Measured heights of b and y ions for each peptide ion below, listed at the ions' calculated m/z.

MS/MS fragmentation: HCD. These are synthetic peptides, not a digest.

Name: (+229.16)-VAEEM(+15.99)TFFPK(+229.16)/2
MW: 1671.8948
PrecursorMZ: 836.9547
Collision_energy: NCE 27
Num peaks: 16
329.239 310 b1+
376.276 60 y1+
400.276 130 b2+
473.328 999 y2+
529.318 190 b3+
620.397 240 y3+
658.361 190 b4+
767.465 150 y4+
868.513 120 y5+
906.444 80 b6+
1015.548 60 y6+
1053.512 160 b7+
1144.591 60 y7+
1200.581 290 b8+
1273.634 40 y8+
1344.671 120 y9+

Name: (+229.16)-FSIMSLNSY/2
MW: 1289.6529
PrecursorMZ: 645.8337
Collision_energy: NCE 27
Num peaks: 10
182.081 220 y1+
269.113 390 y2+
383.156 100 y3+
464.271 70 b2+
577.355 300 b3+
708.395 639 b4+
795.427 999 b5+
908.511 879 b6+
1022.554 669 b7+
1109.586 100 b8+

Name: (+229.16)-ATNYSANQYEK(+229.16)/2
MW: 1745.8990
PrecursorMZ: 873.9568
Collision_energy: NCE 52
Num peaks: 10
301.207 999 b1+
376.276 280 y1+
402.255 460 b2+
505.318 80 y2+
516.298 529 b3+
668.382 30 y3+
679.361 150 b4+
766.393 110 b5+
837.430 30 b6+
951.473 20 b7+

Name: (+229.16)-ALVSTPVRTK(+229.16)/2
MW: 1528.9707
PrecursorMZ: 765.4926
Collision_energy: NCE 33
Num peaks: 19
301.207 841 b1+
376.276 175 y1+
414.291 999 b2+
465.800 88 y6++
477.323 158 y2+
513.360 806 b3+
527.335 175 b8++
577.858 105 b9++
600.392 263 b4+
615.393 105 y9++
633.424 88 y3+
701.440 333 b5+
829.546 438 y5+
897.561 53 b7+
930.593 175 y6+
1017.625 806 y7+
1116.694 508 y8+
1154.709 53 b9+
1229.778 403 y9+

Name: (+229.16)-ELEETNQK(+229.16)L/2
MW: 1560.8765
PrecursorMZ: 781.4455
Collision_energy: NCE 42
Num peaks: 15
359.213 999 b1+
472.297 450 b2+
489.360 320 y2+
601.339 609 b3+
602.343 70 y8++
617.418 230 y3+
715.898 80 b8++
730.382 460 b4+
831.430 230 b5+
832.509 200 y5+
945.473 200 b6+
961.552 110 y6+
1073.531 250 b7+
1090.594 250 y7+
1203.678 150 y8+

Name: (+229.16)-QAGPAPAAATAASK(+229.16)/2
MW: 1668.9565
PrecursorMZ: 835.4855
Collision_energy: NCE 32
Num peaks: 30
358.229 999 b1+
376.276 290 y1+
429.266 809 b2+
463.308 400 y2+
486.287 719 b3+
508.801 100 y9++
534.345 330 y3+
583.340 90 b4+
592.845 20 y11++
605.382 240 y4+
621.356 20 y12++
654.377 879 b5+
656.875 40 y13++
706.430 320 y5+
751.430 20 b6+
777.467 310 y6+
822.467 200 b7+
848.504 250 y7+
893.504 170 b8+
919.541 70 y8+
964.541 170 b9+
1016.594 949 y9+
1065.589 90 b10+
1087.631 70 y10+
1136.626 100 b11+
1184.684 340 y11+
1207.663 120 b12+
1241.705 430 y12+
1294.695 80 b13+
1312.742 390 y13+

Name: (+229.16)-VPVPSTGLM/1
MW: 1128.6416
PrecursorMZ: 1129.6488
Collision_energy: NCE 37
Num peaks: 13
150.058 30 y1+
263.142 60 y2+
329.239 999 b1+
421.212 70 y4+
426.291 350 b2+
508.244 30 y5+
525.360 410 b3+
605.296 440 y6+
704.365 30 y7+
709.445 20 b5+
801.417 30 y8+
810.492 30 b6+
867.514 40 b7+

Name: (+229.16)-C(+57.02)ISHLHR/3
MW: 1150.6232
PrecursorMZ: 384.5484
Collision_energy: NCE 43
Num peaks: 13
156.593 30 y2++
175.119 809 y1+
281.664 30 y4++
312.178 320 y2+
325.180 10 y5++
390.201 999 b1+
425.262 280 y3+
503.285 270 b2+
562.321 160 y4+
590.317 210 b3+
649.353 40 y5+
727.376 20 b4+
762.437 20 y6+

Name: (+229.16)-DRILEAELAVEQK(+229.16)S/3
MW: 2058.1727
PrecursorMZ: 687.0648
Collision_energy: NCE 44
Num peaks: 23
106.050 20 y1+
251.153 140 b2++
345.197 230 b1+
364.237 40 b4++
428.758 380 b5++
463.308 280 y2+
464.277 200 b6++
501.298 70 b2+
502.303 20 y7++
528.798 999 b7++
585.340 360 b8++
591.366 190 y3+
620.859 260 b9++
670.393 30 b10++
720.409 270 y4+
727.466 40 b4+
819.477 120 y5+
856.509 120 b5+
890.514 90 y6+
927.546 60 b6+
1056.589 260 b7+
1169.673 50 b8+
1240.710 60 b9+

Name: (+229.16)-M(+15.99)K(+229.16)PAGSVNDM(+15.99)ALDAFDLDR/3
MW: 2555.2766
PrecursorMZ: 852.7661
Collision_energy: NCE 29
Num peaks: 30
175.119 792 y1+
290.146 69 y2+
367.735 138 b2++
377.206 69 b1+
403.230 758 y3+
451.780 69 b4++
480.291 69 b5++
518.257 138 y4+
523.807 172 b6++
573.341 207 b7++
630.363 172 b8++
665.325 138 y5+
687.876 655 b9++
734.464 34 b2+
736.362 999 y6+
761.394 138 b10++
796.912 103 b11++
851.389 551 y7+
910.968 207 b13++
946.487 69 b14++
964.473 413 y8+
1035.510 413 y9+
1077.534 69 b16++
1090.546 69 y18++
1145.675 69 b7+
1182.546 207 y10+
1191.590 69 b18++
1297.573 69 y11+
1411.616 103 y12+
1822.828 34 y17+

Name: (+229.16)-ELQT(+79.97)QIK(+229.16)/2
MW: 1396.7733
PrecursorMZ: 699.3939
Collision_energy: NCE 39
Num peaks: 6
359.213 989 b1+
376.276 999 y1+
472.297 529 b2+
489.360 310 y2+
600.355 460 b3+
617.418 400 y3+

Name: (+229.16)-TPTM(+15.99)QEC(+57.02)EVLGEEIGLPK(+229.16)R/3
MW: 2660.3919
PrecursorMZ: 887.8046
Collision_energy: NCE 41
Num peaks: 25
175.119 480 y1+
315.218 100 y3++
331.218 999 b1+
400.271 140 y5++
456.813 420 y6++
521.335 210 y7++
529.318 500 b3+
585.856 60 y8++
614.367 210 y9++
629.430 410 y3+
670.909 210 y10++
676.354 270 b4+
720.443 150 y11++
742.514 90 y4+
799.535 490 y5+
804.412 110 b5+
864.979 130 y13++
912.619 250 y6+
933.455 160 b6+
1041.662 200 y7+
1170.704 70 y8+
1222.528 90 b8+
1227.726 529 y9+
1340.810 280 y10+
1439.878 90 y11+